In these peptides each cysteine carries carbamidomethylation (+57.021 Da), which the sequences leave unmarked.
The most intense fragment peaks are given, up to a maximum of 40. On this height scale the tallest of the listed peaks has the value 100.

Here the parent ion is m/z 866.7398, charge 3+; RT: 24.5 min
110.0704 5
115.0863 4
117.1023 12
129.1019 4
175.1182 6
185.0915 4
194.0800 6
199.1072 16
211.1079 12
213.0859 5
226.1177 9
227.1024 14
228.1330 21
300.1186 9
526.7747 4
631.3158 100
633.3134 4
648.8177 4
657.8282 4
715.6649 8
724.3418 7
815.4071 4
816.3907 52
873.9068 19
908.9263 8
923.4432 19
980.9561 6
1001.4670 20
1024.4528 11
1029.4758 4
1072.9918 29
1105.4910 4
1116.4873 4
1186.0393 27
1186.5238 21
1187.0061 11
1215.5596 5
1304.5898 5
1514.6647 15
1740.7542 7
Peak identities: 175.1182 -> y1, 631.3158 -> y6, 816.3907 -> y17^2, 873.9068 -> y18^2, 923.4432 -> y19^2, 980.9561 -> y20^2, 1072.9918 -> y22^2, 1186.0393 -> y24^2, 228.1330 -> b2, 1024.4528 -> b10, 211.1079 -> b2-17, 185.0915 -> int(PS), 199.1072 -> int(PE-28), 213.0859 -> int(DP), 226.1177 -> int(QP), 227.1024 -> int(PE), 300.1186 -> int(PSD)
Matches:
- VQPEPSDVDGAARGSSLDADPQSSGR (0.90)
Formula: C104H168N34O44; Theoretical neutral mass: 2597.1954 Da; Precursor error: +0.8 ppm; Intensity explained: 68%; Backbone bonds with an ion: 9 of 25; Precursor neutral mass: 2597.198 Da; Order not shown by the fragments: V1-Q2, P3-E4, P5-S6, A11-D20, P21-G25

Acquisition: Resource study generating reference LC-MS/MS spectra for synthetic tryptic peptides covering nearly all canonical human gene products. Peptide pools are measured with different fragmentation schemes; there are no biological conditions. Sample details: run type: standard. Fragmentation | HCD. The sample consists of synthetic peptides.